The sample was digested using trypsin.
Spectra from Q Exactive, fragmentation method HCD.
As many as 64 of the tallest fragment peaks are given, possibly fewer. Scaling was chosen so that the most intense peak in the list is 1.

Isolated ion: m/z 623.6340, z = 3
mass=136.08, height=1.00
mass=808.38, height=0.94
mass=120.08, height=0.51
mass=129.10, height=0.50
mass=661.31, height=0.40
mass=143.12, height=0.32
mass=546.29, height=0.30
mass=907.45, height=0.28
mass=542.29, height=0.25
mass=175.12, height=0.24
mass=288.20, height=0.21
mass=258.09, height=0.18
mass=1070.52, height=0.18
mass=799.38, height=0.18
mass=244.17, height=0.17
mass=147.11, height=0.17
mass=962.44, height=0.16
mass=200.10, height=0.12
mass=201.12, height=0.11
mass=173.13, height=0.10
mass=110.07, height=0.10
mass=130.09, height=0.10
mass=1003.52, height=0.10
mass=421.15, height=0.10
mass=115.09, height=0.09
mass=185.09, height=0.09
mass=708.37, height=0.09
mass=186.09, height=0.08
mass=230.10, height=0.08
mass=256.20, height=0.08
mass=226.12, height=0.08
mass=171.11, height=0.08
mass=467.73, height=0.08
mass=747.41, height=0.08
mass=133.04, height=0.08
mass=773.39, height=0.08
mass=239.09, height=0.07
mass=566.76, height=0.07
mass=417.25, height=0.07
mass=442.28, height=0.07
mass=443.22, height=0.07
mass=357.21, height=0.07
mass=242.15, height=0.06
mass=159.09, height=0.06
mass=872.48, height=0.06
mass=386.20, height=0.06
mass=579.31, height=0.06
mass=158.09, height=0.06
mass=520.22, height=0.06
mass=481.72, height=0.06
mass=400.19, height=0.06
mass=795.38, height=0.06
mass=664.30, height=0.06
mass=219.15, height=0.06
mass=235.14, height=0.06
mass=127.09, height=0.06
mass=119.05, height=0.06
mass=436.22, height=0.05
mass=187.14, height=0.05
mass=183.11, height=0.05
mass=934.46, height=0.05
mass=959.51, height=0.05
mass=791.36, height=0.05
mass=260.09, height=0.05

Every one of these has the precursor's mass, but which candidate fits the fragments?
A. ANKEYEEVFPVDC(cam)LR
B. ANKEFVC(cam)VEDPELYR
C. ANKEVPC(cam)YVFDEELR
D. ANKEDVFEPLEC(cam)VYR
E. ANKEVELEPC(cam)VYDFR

C: ANKEVPC(cam)YVFDEELR.

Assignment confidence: 99%
Peak assignments: imm F (120.08), imm C(cam) (133.04), imm Y (136.08), a_2 (158.09), y_1 (175.12), b_2 (186.09), int. PC(cam)-CO (230.10), int. PC(cam) (258.09), y_2 (288.20), int. KEV (357.21), b_7^2 (400.19), y_3 (417.25), int. PC(cam)Y (421.15), b_4 (443.22), b_8^2 (481.72), int. VPC(cam)Y (520.22), b_5 (542.29), y_4 (546.29), y_5 (661.31), y_10^2 (664.30), b_7 (799.38), y_6 (808.38), y_7 (907.45), b_8 (962.44), y_8 (1070.52)